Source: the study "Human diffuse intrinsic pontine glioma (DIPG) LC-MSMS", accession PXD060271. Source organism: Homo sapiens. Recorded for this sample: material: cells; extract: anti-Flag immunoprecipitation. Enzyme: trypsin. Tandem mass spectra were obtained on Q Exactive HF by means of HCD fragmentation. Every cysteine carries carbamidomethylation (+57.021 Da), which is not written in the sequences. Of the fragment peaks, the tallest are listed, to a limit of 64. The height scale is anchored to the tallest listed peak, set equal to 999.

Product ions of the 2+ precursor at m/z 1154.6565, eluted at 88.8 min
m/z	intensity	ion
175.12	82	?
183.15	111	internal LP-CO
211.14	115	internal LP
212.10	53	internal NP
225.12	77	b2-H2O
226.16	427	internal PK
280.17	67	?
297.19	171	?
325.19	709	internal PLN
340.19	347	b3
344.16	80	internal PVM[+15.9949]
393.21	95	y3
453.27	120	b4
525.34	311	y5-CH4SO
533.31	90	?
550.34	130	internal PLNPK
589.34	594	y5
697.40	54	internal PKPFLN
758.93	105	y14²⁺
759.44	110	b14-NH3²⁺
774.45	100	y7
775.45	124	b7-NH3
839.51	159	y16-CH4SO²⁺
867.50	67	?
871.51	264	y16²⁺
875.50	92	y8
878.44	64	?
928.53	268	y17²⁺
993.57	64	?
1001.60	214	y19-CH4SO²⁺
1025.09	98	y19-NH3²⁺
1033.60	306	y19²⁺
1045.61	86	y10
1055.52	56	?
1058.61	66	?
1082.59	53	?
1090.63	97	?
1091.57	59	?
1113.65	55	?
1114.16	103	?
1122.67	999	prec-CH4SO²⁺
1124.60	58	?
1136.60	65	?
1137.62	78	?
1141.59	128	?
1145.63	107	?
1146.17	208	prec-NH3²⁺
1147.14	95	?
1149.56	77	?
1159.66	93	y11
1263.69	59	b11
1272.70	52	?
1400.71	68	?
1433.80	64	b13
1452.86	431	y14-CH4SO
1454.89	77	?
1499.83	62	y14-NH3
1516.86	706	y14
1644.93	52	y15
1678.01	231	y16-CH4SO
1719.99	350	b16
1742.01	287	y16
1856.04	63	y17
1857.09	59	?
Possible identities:
1. [+42.0106]-SLPLNPKPFLNGLTGKPVM[+15.9949]VK: 99%
Modified residues: acetylation on the N-terminus and oxidation on M19; Monoisotopic mass: 2307.3025 Da; Mass error: -1.7 ppm; Backbone bonds with an ion: 12 of 20; Protein match: Small nuclear ribonucleoprotein F (SNRPF, P62306); Protein positions: 2-22; Precursor neutral mass: 2307.298 Da; Order not shown by the fragments: S1-L2, P8-L10, G12-L13, G15-K16, P17-V18, M19-K21